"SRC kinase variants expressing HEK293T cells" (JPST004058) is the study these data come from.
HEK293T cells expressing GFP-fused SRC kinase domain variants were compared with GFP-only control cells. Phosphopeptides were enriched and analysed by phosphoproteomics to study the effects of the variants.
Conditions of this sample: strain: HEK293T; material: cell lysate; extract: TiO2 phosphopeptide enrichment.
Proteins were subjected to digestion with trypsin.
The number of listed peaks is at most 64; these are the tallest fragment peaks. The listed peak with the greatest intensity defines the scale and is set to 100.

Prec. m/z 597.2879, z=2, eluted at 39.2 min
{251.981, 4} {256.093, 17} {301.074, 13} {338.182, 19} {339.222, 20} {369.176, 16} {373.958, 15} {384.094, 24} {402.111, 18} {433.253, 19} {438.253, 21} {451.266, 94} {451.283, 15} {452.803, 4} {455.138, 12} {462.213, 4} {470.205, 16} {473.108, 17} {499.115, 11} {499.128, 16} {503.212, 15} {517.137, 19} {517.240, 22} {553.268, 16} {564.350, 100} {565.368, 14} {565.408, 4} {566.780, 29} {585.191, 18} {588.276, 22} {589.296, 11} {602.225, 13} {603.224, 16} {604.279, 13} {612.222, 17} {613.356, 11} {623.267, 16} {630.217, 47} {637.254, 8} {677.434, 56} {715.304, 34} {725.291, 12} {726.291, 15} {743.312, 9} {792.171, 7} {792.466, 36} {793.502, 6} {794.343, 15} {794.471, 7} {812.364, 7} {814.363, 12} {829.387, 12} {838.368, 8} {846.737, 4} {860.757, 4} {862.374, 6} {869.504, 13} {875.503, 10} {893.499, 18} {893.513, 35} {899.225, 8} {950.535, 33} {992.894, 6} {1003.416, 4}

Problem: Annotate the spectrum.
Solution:
- y2, 338.182
- y3, 451.266
- y4, 564.350
- y5, 677.434
- y5^2, 339.222
- y6, 792.466
- y7, 893.513
- y8, 950.535
- b3, 402.111
- b4, 517.137
- b5, 630.217
- b6, 743.312
- y7-H2O, 875.503
- y7-H2O^2, 438.253
- b3-H2O, 384.094
- b4-H2O, 499.128
- b6-H2O, 725.291
- b7-H2O, 838.368
- a5, 602.225
- a6, 715.304
- prec-H2O^2, 588.276

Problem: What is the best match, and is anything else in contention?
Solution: Y[Phospho]GTDLLLYR
Assignment confidence: 99%

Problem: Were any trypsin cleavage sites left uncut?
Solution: None were missed.

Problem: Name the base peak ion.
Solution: The m/z 564.350 peak is y4, meaning the last 4 residues (LLYR), charge 1+.